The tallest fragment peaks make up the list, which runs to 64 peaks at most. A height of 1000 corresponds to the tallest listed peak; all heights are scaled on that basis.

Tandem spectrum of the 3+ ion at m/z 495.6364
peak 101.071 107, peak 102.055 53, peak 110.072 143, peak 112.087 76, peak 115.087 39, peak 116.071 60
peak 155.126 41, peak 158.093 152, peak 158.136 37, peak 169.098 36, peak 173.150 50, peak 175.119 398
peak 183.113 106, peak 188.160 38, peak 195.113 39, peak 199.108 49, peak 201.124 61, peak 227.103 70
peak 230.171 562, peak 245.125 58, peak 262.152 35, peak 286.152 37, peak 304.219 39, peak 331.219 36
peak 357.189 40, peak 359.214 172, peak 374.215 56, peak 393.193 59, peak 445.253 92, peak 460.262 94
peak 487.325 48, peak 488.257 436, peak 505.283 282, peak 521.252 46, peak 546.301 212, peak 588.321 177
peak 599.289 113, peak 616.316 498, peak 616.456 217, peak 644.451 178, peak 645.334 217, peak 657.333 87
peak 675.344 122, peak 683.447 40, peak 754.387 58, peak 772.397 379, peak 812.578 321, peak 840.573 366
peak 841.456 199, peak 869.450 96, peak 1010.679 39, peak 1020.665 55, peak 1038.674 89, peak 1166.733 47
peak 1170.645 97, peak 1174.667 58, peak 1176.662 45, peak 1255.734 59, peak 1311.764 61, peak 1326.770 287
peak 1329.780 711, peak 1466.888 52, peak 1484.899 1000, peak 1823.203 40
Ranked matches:
1) [+229.1629]-GK[+229.1629]PVPTQGSR [secure, 99%]
Elemental formula: C59[13C]8H115N17[15N]2O18 | Theoretical neutral mass: 1483.8877 Da | Bond coverage: 6 of 9 | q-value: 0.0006 | Protein match: 2',3'-cyclic-nucleotide 3'-phosphodiesterase (CNP, P09543) | Observed mass: 1483.887 Da | Order taken from the database: G1-K2, P3-V4, P5-T6
Peaks accounted for:
175.119	y1+
262.152	y2+
645.334	y6+
841.456	y8+
644.451	b2+
840.573	b4+
1038.674	b6+
1166.733	b7+
158.093	y1-NH3+
245.125	y2-NH3+
1020.665	b6-H2O+
616.456	a2+
812.578	a4+
1010.679	a6+
1484.899	precursor+
101.071	immonium Q
112.087	immonium R-NH3
230.171	whole tag

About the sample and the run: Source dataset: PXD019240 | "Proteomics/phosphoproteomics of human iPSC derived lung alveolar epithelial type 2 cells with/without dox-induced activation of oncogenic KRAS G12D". Species sampled: Homo sapiens. Recorded for this sample: strain: iPSC line with NKX2-1 GFP and SFTPC tdTomato reporters; material: iPSC-derived alveolar epithelial type 2 cells; genotype: doxycycline-inducible KRAS G12D in AAVS1; extract: whole proteome; tmt mix: doxycycline vs vehicle. Protease for the digest: trypsin. The spectra were recorded on Q Exactive HF-X. Fragment peaks have been charge-reduced to 1+ wherever their charge could be determined.